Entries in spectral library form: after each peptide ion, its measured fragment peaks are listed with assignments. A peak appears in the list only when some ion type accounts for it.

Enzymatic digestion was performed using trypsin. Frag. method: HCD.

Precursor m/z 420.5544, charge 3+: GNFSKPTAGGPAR
120.081 28 imm. F; 155.045 25 b2-NH3; 172.072 35 b2; 172.108 34 y3²⁺; 175.119 26 y1; 198.123 7 int SK-H2O; 199.108 7 int PT; 200.619 13 y4²⁺; 216.134 22 int SK; 246.156 8 y2;
343.209 25 y3; 363.697 27 y8²⁺; 400.230 20 y4; 427.746 15 y9²⁺; 457.251 70 y5; 471.265 8 y10²⁺; 528.287 25 y6; 544.797 13 y11²⁺; 629.338 13 y7; 708.376 4 y8-H2O;
726.390 100 y8
Match probability: 99%

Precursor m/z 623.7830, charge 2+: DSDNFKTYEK
120.081 16 imm. F; 129.102 82 y1-H2O; 130.086 44 y1-NH3; 136.076 32 imm. Y; 147.113 100 y1; 175.071 46 a2; 185.056 30 b2-H2O; 203.066 29 b2; 258.145 27 y2-H2O; 276.156 23 y2;
300.082 21 b3-H2O; 318.093 15 b3; 432.135 15 b4; 439.219 20 y3; 465.240 31 y7²⁺; 522.755 22 y8²⁺; 540.269 43 y4; 566.269 42 y9²⁺; 579.203 17 b5; 614.780 34 precursor-H2O²⁺;
668.368 26 y5; 815.430 41 y6; 929.466 21 y7; 1044.507 25 y8
Match probability: 99%

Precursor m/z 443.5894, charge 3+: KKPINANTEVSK
129.102 100 b2²⁺; 130.087 19 y1-NH3; 147.113 29 y1; 183.149 23 int PI-CO; 211.143 9 int PI; 216.134 11 y2-H2O; 231.097 13 int TE; 234.145 42 y2; 240.170 9 b2-NH3; 282.679 8 b5-NH3²⁺;
325.186 11 int PIN; 330.168 10 y6-H2O²⁺; 333.213 29 y3; 437.918 14 precursor-NH3³⁺; 462.256 20 y4; 563.303 45 y5; 600.831 8 y11²⁺; 652.411 8 b6; 660.318 16 y6-NH3; 677.348 42 y6;
731.359 12 y7-NH3; 748.386 24 y7; 845.401 8 y8-NH3; 862.427 11 y8
Match probability: 99%

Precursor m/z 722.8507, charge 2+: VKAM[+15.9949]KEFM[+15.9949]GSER
175.119 7 y1; 228.171 7 b2; 299.209 3 b3; 446.242 2 b4; 448.216 4 y4; 500.230 3 y8²⁺; 510.341 2 b5-CH4SO; 541.750 2 y9-CH4SO²⁺; 573.750 3 y9²⁺; 574.337 2 b5;
577.269 17 y10-CH4SO²⁺; 595.254 3 y5; 609.264 15 y10²⁺; 641.319 11 y11-CH4SO²⁺; 673.319 9 y11²⁺; 678.320 4 y6-CH4SO; 690.851 100 precursor-CH4SO²⁺; 713.847 7 precursor-H2O²⁺; 742.317 7 y6; 807.366 7 y7-CH4SO;
871.362 11 y7; 935.455 5 y8-CH4SO; 999.458 9 y8; 1082.494 7 y9-CH4SO; 1146.494 3 y9; 1153.530 12 y10-CH4SO; 1217.528 7 y10
Match probability: 99%